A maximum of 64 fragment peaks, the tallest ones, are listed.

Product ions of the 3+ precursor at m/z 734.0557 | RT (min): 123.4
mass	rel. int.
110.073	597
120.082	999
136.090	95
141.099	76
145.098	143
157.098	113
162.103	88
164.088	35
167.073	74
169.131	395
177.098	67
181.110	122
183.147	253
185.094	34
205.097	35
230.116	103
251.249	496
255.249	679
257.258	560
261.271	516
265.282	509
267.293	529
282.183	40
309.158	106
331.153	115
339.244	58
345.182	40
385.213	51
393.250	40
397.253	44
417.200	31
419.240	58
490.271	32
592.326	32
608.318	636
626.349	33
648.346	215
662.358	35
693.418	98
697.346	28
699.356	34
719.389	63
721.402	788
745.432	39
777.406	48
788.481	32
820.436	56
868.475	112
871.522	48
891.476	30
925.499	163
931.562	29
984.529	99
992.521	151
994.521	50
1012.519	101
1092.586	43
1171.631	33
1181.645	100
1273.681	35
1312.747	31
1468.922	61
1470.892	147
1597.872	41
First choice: [TMTpro]-TSDIFGSPVTATAPLAHPN (prob. 99%)
Chemical formula: C92[13C]7H155N23[15N]2O31
Mass error: -2.0 ppm
Intensity explained: 41%
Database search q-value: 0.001
Measured neutral mass: 2199.145 Da
Peptide ends: one end was not made by the enzyme
Order taken from the database: T1-D3, P8-V9, P14-H17, P18-N19
Ions assigned:
ion	m/z
H immonium	110.073
F immonium	120.082
y2	230.116
int(APL)	282.183
int(SPVT)	385.213
int(PLAH)	419.240
b3	608.318
y6	648.346
a4	693.418
y7	719.389
b4	721.402
y8	820.436
b5	868.475
y9	891.476
b6	925.499
y10	992.521
b7-H2O	994.521
b7	1012.519
y12-NH3	1171.631

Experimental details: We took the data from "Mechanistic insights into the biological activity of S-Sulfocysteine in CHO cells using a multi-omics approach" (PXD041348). The analysed material came from Cricetulus griseus. Digested with trypsin. The instrument in this experiment was timsTOF Pro.